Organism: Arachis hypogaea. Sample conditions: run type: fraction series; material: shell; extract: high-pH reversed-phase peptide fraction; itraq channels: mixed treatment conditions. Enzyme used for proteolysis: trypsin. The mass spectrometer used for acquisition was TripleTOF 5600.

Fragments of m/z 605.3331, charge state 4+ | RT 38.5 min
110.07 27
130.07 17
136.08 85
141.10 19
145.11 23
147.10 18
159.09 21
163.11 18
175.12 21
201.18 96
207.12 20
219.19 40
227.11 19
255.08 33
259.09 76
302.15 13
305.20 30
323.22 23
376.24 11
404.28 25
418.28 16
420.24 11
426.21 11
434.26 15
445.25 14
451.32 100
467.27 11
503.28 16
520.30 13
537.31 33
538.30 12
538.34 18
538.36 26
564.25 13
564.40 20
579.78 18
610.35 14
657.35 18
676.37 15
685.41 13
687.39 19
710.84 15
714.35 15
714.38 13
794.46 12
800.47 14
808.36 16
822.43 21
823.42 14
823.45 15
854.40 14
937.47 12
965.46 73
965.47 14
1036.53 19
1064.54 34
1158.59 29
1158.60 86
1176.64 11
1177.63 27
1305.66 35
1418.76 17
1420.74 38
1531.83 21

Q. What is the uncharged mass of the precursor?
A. 2417.303 Da; that is (m/z − 1.00728) times 4.

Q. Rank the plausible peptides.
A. (itraq8)-EALRDPGDFLLSDFSK(itraq8)
Chance of being right: 90%

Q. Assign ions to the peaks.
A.
m/z 451.32: y1
m/z 1158.60: b8
m/z 1305.66: b9
m/z 1531.83: b11
m/z 538.34: y2
m/z 1418.76: b10
m/z 434.26: b1
m/z 445.25: b5(2+)
m/z 685.41: y3

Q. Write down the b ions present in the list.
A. b1, b5, b8, b9, b10 and b11.

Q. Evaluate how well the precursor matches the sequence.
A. With a calculated m/z of 605.3336, the error comes to -0.8 ppm.